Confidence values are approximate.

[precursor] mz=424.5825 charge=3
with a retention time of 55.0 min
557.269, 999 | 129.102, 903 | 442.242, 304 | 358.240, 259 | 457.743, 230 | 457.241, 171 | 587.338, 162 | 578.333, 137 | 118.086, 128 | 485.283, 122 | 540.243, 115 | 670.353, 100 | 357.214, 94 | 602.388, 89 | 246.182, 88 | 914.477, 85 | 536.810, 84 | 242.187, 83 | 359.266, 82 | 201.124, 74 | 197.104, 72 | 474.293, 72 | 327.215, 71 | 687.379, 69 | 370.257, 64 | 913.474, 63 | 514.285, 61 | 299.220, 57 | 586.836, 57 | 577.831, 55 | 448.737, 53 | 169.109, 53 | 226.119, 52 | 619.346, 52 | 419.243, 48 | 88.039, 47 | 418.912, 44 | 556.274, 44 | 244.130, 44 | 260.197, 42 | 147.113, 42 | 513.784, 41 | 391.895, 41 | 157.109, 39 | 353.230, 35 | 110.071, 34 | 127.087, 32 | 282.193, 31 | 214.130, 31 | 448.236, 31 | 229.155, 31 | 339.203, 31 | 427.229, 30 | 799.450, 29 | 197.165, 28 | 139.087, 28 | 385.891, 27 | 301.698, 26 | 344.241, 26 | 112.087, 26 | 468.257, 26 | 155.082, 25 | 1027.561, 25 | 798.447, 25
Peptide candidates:
1) RGLDDIKDLKV: 99%
Mods: none | Theoretical neutral mass: 1270.7245 Da | Mass error: +0.9 ppm | Share of listed intensity explained: 52% | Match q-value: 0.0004
Labelled peaks:
| m/z | ion |
|---|---|
| 88.039 | Imm-D |
| 112.087 | Imm-R-NH3 |
| 118.086 | y1 |
| 197.104 | b2-NH3 |
| 214.130 | b2 |
| 229.155 | y2-NH3 |
| 242.187 | int. IK |
| 244.130 | int. KD |
| 246.182 | y2 |
| 299.220 | a3 |
| 301.698 | y5++ |
| 327.215 | b3 |
| 357.214 | int. DIK |
| 358.240 | y6++ |
| 359.266 | y3 |
| 442.242 | b4 |
| 448.236 | b8-H2O++ |
| 457.241 | b8++ |
| 474.293 | y4 |
| 513.784 | b9++ |
| 540.243 | b5-NH3 |
| 557.269 | b5 |
| 577.831 | b10++ |
| 602.388 | y5 |
| 670.353 | b6 |
| 798.447 | b7 |
| 913.474 | b8 |

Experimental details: The biological material was derived from Homo sapiens. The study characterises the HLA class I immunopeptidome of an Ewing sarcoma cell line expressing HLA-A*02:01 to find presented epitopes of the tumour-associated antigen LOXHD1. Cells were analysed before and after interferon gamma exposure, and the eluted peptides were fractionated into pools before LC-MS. Sample details: run type: fraction series; strain: SK-N-MC expressing HLA-A*02:01; material: cells; health: Ewing sarcoma; treatment: interferon gamma; dose: 100 IU/mL; time: 24 h; extract: HLA class I peptides (bb7.2 immunoprecipitation); fraction: 1. No protease step here; the peptides were measured undigested. Mass spectrometer: Orbitrap Fusion. Fragmentation method: HCD.